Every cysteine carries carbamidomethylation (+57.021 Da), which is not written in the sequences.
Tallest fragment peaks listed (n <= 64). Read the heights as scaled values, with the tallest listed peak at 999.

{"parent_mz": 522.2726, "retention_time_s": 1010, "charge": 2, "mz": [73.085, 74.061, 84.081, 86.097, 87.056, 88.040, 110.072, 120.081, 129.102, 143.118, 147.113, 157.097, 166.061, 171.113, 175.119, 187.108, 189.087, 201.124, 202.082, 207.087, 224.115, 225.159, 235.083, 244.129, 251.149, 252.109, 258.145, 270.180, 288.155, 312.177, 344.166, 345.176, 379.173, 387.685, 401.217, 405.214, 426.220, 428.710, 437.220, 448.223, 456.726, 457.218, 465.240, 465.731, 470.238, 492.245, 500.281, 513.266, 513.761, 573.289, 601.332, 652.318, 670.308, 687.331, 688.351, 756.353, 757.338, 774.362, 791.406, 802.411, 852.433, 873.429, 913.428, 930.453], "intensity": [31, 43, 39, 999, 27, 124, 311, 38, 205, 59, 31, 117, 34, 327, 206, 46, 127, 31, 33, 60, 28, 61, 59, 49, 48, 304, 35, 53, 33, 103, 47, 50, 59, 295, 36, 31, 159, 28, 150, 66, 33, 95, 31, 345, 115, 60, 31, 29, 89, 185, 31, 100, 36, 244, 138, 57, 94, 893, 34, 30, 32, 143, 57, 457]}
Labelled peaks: immonium L/I 86.097, immonium N 87.056, immonium H 110.072, immonium F 120.081, internal GV-CO 129.102, a2 143.118, internal GV 157.097, b2 171.113, y1 175.119, internal VS 187.108, internal SN 202.082, internal NH-CO 224.115, internal GVS 244.129, internal NH 252.109, b3 270.180, y2 312.177, y5++ 344.166, y6-NH3++ 379.173, y6++ 387.685, y3 426.220, y7-NH3++ 428.710, y7++ 437.220, y8-H2O++ 456.726, y8-NH3++ 457.218, y8++ 465.731, parent-H2O++ 513.266, parent-NH3++ 513.761, y4 573.289, y5-NH3 670.308, y5 687.331, y6-H2O 756.353, y6-NH3 757.338, y6 774.362, y7 873.429, y8-NH3 913.428, y8 930.453
Leading candidate: IGVSNFNHR 0.99
Calculated monoisotopic mass: 1042.5308 Da; Mass error: -0.2 ppm; Bond coverage: 8 of 8; Source protein: Aldo-keto reductase family 1 member C2 (AKR1C2, P52895); Species: Homo sapiens; Order taken from the database: none

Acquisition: The sample under study is from Homo sapiens. The sample: run type: fraction series; strain: MHCC97H; material: cells; health: hepatocellular carcinoma; method: Q Exactive, data-dependent LC-MS/MS; fraction: fraction 7. These are HCD spectra.